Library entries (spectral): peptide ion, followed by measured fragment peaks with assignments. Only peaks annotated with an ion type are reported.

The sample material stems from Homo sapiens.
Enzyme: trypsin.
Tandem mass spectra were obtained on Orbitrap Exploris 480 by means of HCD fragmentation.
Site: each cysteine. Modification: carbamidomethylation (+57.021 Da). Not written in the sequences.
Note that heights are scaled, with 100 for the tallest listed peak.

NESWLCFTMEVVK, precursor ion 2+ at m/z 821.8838
120.081 : 22.6 imm(F)
129.102 : 31.8 y1-H2O
130.087 : 11.4 y1-NH3
133.043 : 7.8 imm(C(cam))
147.113 : 24.3 y1
159.092 : 37.5 imm(W)
216.098 : 42.2 a2
226.083 : 27.8 b2-H2O
227.066 : 13.8 b2-NH3
244.093 : 92.8 b2
246.124 : 13.1 internal-SW-CO
246.181 : 14.8 y2
274.119 : 28.9 internal-SW
313.115 : 55.0 b3-H2O
314.098 : 7.8 b3-NH3
331.124 : 33.3 b3
345.250 : 11.8 y3
409.153 : 7.1 internal-CFT
461.206 : 7.6 internal-TMEV
474.293 : 16.5 y4
499.193 : 22.3 b4-H2O
605.331 : 14.2 y5
612.277 : 6.9 b5-H2O
706.382 : 21.6 y6
853.450 : 37.2 y7
1013.479 : 100.0 y8
1126.564 : 77.4 y9
1312.644 : 35.4 y10
1399.675 : 38.0 y11
Match probability: 0.99

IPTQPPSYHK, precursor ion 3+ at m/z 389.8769
129.103 : 14.1 y1-H2O
130.087 : 6.9 y1-NH3
136.076 : 10.4 imm(Y)
147.113 : 19.8 y1
183.150 : 5.2 a2
266.162 : 5.6 y2-H2O
284.172 : 11.6 y2
309.157 : 33.5 internal-PTQ-H2O
327.167 : 17.3 internal-PTQ
352.183 : 14.0 y9^3
364.691 : 14.3 y6^2
419.714 : 10.2 y7-H2O^2
420.207 : 15.7 y7-NH3^2
424.220 : 5.4 internal-PTQP
440.251 : 5.4 b4
445.209 : 5.1 internal-PPSY
447.235 : 5.1 y3
516.258 : 4.8 y4-H2O
519.252 : 21.2 y9-NH3^2
527.770 : 9.6 y9^2
534.271 : 14.5 y4
582.268 : 5.9 internal-PPSYH
631.322 : 28.3 y5
710.365 : 12.5 y6-H2O
728.374 : 100.0 y6
838.423 : 4.7 y7-H2O
839.406 : 14.0 y7-NH3
957.480 : 10.6 y8
Match probability: 0.99

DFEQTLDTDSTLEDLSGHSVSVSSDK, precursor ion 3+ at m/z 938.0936
120.081 : 28.3 imm(F)
129.102 : 10.1 y1-H2O
130.087 : 6.9 y1-NH3
147.113 : 14.4 y1
187.144 : 7.6 internal-TL-CO
212.103 : 12.3 internal-QT-H2O
215.139 : 9.1 internal-TL
230.114 : 8.9 internal-QT
235.108 : 100.0 a2
240.098 : 22.3 internal-EQ-H2O
258.109 : 19.6 internal-EQ
262.140 : 8.0 y2
263.103 : 48.8 b2
277.119 : 10.2 internal-FE
330.166 : 6.8 internal-TLD
349.172 : 8.3 y3
392.145 : 25.9 b3
436.203 : 32.5 y4
535.274 : 7.2 y5
603.240 : 13.7 b5-H2O
621.251 : 14.0 b5
622.306 : 27.3 y6
716.321 : 8.3 b6-H2O
721.374 : 8.9 y7
780.379 : 7.0 y15^2
808.405 : 22.9 y8
830.904 : 7.8 y16^2
874.422 : 13.7 y17^2
931.937 : 12.7 y18^2
945.467 : 12.0 y9
982.459 : 25.8 y19^2
1002.485 : 23.1 y10
1030.967 : 8.1 y20-H2O^2
1039.972 : 39.8 y20^2
1088.007 : 7.7 y21-NH3^2
1089.518 : 31.7 y11
1096.514 : 24.0 y21^2
1138.533 : 9.7 y22-NH3^2
1147.038 : 22.4 y22^2
1317.628 : 27.7 y13
1446.672 : 27.7 y14
1559.751 : 16.4 y15
1660.799 : 7.9 y16
1747.833 : 7.7 y17
Match probability: 0.99

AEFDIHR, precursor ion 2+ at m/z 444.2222
120.081 : 100.0 imm(F)
158.093 : 5.9 y1-NH3
173.093 : 80.9 a2
175.120 : 58.5 y1
201.088 : 40.4 b2
270.648 : 6.0 y4^2
312.178 : 22.0 y2
344.184 : 14.6 y5^2
399.699 : 13.6 y6-H2O^2
425.262 : 51.7 y3
540.290 : 42.5 y4
670.334 : 6.0 y5-NH3
687.358 : 85.9 y5
816.398 : 17.9 y6
Match probability: 0.99